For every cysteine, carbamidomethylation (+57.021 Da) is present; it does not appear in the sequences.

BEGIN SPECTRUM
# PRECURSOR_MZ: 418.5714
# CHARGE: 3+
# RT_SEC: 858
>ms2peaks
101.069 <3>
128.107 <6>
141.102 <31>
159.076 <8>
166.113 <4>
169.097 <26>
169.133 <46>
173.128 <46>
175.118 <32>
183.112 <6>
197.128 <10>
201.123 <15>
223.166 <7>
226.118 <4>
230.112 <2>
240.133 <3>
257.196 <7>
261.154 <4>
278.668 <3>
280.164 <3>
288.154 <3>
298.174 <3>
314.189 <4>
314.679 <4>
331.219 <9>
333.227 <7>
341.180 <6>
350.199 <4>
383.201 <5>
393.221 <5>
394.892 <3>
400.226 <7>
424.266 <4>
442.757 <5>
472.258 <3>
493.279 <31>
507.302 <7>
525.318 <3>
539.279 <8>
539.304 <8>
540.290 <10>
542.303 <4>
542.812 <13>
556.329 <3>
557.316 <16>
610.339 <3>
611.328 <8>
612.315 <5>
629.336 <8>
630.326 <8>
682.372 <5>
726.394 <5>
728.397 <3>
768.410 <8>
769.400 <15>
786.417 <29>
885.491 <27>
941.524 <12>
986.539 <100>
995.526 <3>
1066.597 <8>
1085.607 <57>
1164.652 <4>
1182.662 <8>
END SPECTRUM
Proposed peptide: APVTVSAAPQRR with an M+1 precursor (low, 40%); or APVTVSAAPQ[+0.9840]RR (very low, 30%)
Precursor neutral mass: 1252.692 Da (M+1 peak)
Labelled peaks for the leading candidate: 101.07 [imm. Q], 141.10 [a2], 166.11 [y2²⁺], 169.10 [b2], 175.12 [y1], 230.11 [SAA internal], 240.13 [AAP internal], 278.67 [y4²⁺], 280.16 [PVT-H2O internal], 288.15 [TVS internal], 298.17 [PVT internal], 314.19 [y5²⁺], 331.22 [y2], 393.22 [y7²⁺], 442.76 [y8²⁺], 493.28 [y9²⁺], 539.30 [y4-NH3], 542.81 [y10²⁺], 556.33 [y4], 610.34 [y5-NH3], 768.41 [y7-NH3], 1164.65 [y11-NH3]

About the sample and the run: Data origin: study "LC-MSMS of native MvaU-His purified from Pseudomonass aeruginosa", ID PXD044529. The sample material stems from Pseudomonas aeruginosa PAO1. Recorded for this sample: strain: MPAO1 mvaU-His; material: purified MvaU-His protein (gel band). Proteins were cut into peptides with trypsin. The mass spectrometer was Q Exactive.